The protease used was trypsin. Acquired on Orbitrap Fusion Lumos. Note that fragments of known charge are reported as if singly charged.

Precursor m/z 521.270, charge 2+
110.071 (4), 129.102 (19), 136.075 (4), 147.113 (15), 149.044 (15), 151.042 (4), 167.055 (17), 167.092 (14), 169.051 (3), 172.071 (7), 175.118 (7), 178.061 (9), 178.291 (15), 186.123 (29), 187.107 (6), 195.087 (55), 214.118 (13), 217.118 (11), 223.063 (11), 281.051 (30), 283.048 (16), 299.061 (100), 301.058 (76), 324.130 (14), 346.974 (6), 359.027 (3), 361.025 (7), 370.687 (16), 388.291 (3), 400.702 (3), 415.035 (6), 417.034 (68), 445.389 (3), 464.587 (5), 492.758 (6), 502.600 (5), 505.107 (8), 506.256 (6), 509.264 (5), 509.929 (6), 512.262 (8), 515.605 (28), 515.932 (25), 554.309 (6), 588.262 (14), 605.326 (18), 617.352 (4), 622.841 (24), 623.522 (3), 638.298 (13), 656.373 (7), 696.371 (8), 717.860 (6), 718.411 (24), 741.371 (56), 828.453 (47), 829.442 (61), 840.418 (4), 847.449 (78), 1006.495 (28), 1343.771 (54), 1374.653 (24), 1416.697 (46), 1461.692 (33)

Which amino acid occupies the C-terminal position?
R, that is, arginine.

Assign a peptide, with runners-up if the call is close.
GHT(+27.99)LTLSER
ID confidence: 0.90
Lower-ranked matches: none

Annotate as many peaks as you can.
- y7, 847.449
- y7-H2O, 829.442
- b2, 195.087
- y6, 718.411
- y5, 605.326
- b3, 324.130
- a2, 167.092
- precursor-H2O 2+, 512.262
- y1, 175.118
- y8 2+, 492.758
- Imm-H, 110.071